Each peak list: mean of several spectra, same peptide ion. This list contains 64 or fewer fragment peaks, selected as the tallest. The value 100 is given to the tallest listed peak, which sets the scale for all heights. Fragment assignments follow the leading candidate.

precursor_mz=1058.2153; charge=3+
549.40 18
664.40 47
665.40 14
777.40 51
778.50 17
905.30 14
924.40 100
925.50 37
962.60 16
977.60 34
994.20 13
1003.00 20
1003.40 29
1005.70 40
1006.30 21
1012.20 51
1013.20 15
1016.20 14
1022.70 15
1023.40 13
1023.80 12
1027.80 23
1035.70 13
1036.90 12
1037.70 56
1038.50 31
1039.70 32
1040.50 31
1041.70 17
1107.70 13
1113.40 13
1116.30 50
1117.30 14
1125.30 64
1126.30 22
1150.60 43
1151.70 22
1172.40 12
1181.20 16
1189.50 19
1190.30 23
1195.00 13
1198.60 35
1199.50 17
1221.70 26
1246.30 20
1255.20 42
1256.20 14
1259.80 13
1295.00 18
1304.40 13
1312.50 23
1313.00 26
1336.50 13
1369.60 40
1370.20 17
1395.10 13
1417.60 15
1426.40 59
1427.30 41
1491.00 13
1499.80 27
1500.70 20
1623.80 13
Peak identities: 549.40 = y4, 664.40 = y5, 665.40 = y5 M+1, 777.40 = y6, 778.50 = y6 M+1, 905.30 = b16^2+, 924.40 = y7, 925.50 = y7 M+1, 962.60 = b17^2+, 1003.00 = b18-H2O^2+, 1012.20 = b18^2+, 1037.70 = y8, 1038.50 = y8 M+1, 1039.70 = y17^2+, 1113.40 = y18^2+, 1125.30 = b20^2+, 1150.60 = y9, 1151.70 = y9 M+1, 1195.00 = y19^2+, 1198.60 = b21^2+, 1246.30 = b22-H2O^2+, 1255.20 = b22^2+, 1295.00 = y21^2+, 1313.00 = b23^2+, 1369.60 = b24^2+, 1395.10 = y23^2+, 1426.40 = b25^2+, 1499.80 = b26^2+, 1623.80 = b14
First choice: LTGLTVAEYFRDQEGQDVLLFIDNIFR
Posterior probability: 99%
Competing matches: none found
Protein: ATP synthase F(1) complex catalytic subunit beta, mitochondrial (Atp5f1b, P10719)
Taxon: Rattus norvegicus
Residues whose order the peaks leave open: L1-L4, T5-V6, A7-E8, R11-E14, G15-Q16

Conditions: The sample derives from Rattus norvegicus. MS2 fragmentation method: CID. MS2 resolution: low (0.5 m/z tolerance).